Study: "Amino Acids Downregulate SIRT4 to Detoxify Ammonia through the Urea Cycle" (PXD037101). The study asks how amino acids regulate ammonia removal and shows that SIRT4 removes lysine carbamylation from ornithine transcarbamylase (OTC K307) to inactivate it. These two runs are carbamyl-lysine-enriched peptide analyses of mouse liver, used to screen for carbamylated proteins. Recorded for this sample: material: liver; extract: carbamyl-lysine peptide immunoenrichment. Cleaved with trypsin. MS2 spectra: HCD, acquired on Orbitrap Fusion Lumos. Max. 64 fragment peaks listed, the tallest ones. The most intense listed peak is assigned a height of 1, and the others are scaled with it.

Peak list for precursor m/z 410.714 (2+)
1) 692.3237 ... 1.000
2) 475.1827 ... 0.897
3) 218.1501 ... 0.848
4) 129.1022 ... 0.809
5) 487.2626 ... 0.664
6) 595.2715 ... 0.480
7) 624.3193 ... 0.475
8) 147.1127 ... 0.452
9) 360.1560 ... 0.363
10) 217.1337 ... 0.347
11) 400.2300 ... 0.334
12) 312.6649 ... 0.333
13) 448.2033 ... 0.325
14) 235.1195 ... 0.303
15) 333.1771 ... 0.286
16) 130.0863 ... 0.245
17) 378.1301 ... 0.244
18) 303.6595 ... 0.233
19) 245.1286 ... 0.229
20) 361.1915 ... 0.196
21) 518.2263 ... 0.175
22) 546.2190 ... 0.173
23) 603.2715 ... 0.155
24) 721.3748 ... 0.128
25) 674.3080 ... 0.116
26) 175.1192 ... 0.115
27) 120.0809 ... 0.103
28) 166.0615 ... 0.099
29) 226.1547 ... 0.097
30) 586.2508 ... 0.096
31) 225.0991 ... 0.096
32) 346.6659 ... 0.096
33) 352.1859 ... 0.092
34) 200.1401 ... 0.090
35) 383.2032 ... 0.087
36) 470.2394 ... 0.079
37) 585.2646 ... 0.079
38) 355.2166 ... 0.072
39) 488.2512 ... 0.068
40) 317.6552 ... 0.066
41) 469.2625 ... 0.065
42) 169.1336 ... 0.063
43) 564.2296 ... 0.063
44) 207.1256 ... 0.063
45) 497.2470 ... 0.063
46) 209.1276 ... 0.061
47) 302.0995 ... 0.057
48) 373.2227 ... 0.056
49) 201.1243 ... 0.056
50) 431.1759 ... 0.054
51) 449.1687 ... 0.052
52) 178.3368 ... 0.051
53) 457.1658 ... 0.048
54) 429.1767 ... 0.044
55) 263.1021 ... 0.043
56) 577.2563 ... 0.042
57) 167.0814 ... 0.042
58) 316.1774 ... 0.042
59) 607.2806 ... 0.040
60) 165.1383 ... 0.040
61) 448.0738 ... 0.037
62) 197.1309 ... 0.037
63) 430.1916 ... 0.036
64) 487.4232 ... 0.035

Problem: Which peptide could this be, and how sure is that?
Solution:
1. KPFDDAK	almost certain

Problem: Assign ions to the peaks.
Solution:
692.3237  y6
475.1827  int. PFDD
218.1501  y2
129.1022  y1-18
595.2715  y5
147.1127  y1
360.1560  int. PFD
448.2033  y4
333.1771  y3
130.0863  y1-17
378.1301  int. FDD
546.2190  int. PFDDA
603.2715  b5
674.3080  b6
120.0809  Imm-F
226.1547  b2
586.2508  b5-17
346.6659  y6^2+
200.1401  y2-18
470.2394  b4-18
585.2646  b5-18
355.2166  b3-18
488.2512  b4
209.1276  b2-17
302.0995  int. DDA
373.2227  b3
201.1243  y2-17
431.1759  y4-17
449.1687  int. FDDA
577.2563  y5-18
430.1916  y4-18

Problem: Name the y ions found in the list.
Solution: y1, y2, y3, y4, y5 and y6.

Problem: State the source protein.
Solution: Glutathione S-transferase A3 (Gsta3, P30115), residues 205 to 211.

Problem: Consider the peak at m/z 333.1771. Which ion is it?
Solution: Assignment for m/z 333.1771: y3, i.e. the last 3 residues (DAK), charge 1+.

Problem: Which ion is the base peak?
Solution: The peak at m/z 692.3237 is assigned to y6, which represents the last 6 residues (PFDDAK), charge 1+.